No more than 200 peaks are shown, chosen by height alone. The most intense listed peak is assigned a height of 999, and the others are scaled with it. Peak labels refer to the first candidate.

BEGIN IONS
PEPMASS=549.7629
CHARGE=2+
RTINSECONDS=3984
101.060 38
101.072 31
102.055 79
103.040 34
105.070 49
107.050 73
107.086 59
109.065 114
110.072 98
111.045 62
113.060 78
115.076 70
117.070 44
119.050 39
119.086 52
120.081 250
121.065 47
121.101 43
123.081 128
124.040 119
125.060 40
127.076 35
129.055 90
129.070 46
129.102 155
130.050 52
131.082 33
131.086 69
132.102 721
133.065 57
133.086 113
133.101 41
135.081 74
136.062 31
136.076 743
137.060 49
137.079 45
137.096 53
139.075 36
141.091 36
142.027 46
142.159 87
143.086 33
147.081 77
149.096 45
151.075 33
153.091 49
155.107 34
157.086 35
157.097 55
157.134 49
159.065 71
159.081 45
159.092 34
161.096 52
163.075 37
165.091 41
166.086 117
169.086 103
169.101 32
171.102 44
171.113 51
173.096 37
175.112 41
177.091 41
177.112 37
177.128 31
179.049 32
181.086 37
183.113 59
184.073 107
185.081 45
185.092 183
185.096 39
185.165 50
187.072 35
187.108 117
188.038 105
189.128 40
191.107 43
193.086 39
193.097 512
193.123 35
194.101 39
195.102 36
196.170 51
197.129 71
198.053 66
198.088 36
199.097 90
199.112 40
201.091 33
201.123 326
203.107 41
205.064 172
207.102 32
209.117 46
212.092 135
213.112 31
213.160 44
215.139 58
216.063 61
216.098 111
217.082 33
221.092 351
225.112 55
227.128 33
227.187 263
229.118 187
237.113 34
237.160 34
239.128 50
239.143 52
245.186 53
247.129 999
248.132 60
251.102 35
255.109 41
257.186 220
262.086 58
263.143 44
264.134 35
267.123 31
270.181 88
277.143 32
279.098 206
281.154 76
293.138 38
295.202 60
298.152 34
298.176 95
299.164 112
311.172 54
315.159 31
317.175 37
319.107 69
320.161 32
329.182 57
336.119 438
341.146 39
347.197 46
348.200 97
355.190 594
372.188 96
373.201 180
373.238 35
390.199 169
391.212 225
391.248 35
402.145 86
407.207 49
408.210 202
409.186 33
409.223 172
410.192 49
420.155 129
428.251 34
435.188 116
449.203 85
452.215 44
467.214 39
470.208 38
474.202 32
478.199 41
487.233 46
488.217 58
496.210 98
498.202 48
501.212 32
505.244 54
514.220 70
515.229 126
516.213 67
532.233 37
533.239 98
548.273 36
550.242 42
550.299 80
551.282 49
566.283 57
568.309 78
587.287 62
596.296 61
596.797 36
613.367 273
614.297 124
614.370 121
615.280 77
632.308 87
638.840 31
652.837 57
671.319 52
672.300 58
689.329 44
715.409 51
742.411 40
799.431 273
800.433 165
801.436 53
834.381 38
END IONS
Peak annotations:
y1	132.10
y2	247.13
y3	410.19
y4	467.21
y5	566.28
b2	205.06
b3	319.11
b4	420.16
b5	533.24
b6	632.31
b7	689.33
y2-H2O	229.12
y4-H2O	449.20
b3-CH4SO	255.11
b4-H2O	402.15
b5-H2O	515.23
b5-NH3	516.21
b6-CH4SO	568.31
b6-H2O	614.30
b6-NH3	615.28
b7-H2O	671.32
b7-NH3	672.30
b8-H2O	834.38
a5	505.24
int LVG	270.18
int NTL-H2O	311.17
int VGY	320.16
int NTL	329.18
int GYD	336.12
int NTLV	428.25
int VGYD	435.19
imm Y	136.08
imm Y isotope	137.08
y2 isotope	248.13
Candidate: GM(+15.99)NTLVGYDL (prob. 99%)
Molecular formula: C47H75N11O17S; Precursor mass error: +4.5 ppm; Matched intensity: 29%; Cleavages seen: 8 of 9; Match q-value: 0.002; Species: Mus musculus; Order taken from the database: G1-M2

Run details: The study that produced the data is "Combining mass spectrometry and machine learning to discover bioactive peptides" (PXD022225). The sample was taken from Mus musculus. Conditions of this sample: material: brain; strain: C57BL/KS; genotype: Lepr db/+; health: lean control; time: age 15 weeks. Sample preparation did not include digestion with a protease. Fragmentation was carried out by HCD.